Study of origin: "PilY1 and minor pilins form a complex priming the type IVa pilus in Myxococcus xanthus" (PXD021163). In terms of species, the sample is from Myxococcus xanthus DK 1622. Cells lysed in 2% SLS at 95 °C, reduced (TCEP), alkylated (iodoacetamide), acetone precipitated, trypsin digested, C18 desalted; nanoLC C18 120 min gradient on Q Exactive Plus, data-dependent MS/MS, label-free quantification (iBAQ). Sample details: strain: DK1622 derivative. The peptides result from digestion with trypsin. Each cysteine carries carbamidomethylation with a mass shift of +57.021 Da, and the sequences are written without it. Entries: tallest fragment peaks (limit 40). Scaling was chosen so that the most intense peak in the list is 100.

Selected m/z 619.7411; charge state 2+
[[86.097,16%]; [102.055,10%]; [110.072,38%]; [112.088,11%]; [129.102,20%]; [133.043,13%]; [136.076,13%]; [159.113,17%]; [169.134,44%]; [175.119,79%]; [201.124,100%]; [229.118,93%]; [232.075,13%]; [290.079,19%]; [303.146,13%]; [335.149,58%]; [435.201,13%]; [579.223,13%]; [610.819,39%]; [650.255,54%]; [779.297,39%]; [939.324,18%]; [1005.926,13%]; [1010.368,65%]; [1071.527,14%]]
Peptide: VEACEAEDCR
Estimated probability: 99%
Modified residues: only the fixed ones | Chemical formula: C46H75N15O21S2 | Calculated mass: 1237.4703 Da | Error: -2.2 ppm | Explained intensity: 71% | Protein: Lipoprotein (MXAN_0595, Q1DER0)
Labelled peaks: 102.055 -> imm(E), 112.088 -> imm(R-NH3), 133.043 -> imm(C(cam)), 175.119 -> y(1), 201.124 -> a(2), 229.118 -> b(2), 232.075 -> internal AC, 290.079 -> internal CE, 335.149 -> y(2), 579.223 -> y(4), 650.255 -> y(5), 779.297 -> y(6), 939.324 -> y(7), 1010.368 -> y(8)